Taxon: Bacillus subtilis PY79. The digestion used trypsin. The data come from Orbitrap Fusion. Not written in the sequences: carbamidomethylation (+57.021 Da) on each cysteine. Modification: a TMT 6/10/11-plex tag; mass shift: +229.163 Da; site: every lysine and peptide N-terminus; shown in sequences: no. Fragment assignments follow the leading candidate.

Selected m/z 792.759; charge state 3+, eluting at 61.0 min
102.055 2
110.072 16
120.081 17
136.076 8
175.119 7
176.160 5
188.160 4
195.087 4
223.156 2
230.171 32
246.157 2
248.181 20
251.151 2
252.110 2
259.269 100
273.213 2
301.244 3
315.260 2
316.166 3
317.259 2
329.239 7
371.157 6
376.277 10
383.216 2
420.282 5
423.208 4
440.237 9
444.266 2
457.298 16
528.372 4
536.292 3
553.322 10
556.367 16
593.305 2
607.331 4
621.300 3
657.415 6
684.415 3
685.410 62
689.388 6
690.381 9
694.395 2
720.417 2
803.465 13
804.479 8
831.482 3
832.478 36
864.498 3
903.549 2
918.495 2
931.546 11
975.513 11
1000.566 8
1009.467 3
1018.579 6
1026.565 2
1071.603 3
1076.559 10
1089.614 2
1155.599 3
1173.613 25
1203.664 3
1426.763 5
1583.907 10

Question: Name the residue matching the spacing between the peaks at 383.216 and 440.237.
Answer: For a gap of 57.021, the match is glycine (G), with residue mass 57.021.

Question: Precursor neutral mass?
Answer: Computed: 2375.255 Da. Method: (m/z − 1.00728) × 3.

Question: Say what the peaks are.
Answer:
175.119 y(1)+ +R
246.157 y(2)+ +A
383.216 y(3)+ +H
440.237 y(4)+ +G
553.322 y(5)+ +L
690.381 y(6)+ +H
803.465 y(7)+ +L
918.495 y(8)+ +D
975.513 y(9)+ +G
1076.559 y(10)+ +T
1173.613 y(11)+ +P
329.239 b(1)+ +V
457.298 b(2)+ +Q
556.367 b(3)+ +V
685.410 b(4)+ +E
832.478 b(5)+ +F
931.546 b(6)+ +V
1018.579 b(7)+ +S
1089.614 b(8)+ +A
1203.664 b(9)+ +N
423.208 y(4)-NH3+
536.292 y(5)-NH3+
1155.599 y(11)-H2O+
1000.566 b(7)-H2O+
1071.603 b(8)-H2O+
301.244 a(1)+
528.372 a(3)+
657.415 a(4)+
804.479 a(5)+
903.549 a(6)+
195.087 int(GH)
223.156 int(LH-CO)
251.151 int(LH)
371.157 int(PTGD)
621.300 int(PTGDLH)
102.055 Imm-E
110.072 Imm-H
120.081 Imm-F
230.171 tag ion

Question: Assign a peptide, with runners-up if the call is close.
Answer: VQVEFVSANPTGDLHLGHAR (secure)

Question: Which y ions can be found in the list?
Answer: y1, y2, y3, y4, y5, y6, y7, y8, y9, y10 and y11.

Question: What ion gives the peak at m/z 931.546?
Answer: At m/z 931.546 the ion is b(6)+, which denotes the first 6 residues (VQVEFV), charge 1+.

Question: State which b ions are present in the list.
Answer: b1, b2, b3, b4, b5, b6, b7, b8 and b9.